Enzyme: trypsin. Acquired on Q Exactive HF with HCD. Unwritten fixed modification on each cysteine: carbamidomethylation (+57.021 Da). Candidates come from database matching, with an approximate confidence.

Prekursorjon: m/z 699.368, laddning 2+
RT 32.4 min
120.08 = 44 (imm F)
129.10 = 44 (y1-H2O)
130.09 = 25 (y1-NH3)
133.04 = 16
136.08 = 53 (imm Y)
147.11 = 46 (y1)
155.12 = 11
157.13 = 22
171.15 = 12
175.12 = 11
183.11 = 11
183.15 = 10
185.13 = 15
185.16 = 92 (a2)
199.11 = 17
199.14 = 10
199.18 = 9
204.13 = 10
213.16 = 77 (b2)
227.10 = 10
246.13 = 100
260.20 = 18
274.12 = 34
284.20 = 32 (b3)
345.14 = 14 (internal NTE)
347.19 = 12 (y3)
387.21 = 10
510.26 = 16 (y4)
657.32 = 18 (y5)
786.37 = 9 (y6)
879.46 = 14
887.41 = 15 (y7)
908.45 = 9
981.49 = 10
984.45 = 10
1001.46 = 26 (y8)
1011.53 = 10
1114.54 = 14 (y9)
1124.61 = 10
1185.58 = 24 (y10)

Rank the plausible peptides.
VLALNTEFYAEK [99%]

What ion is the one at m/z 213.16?
Ion b2 is the peak at m/z 213.16: the first 2 residues (VL), charge 1+.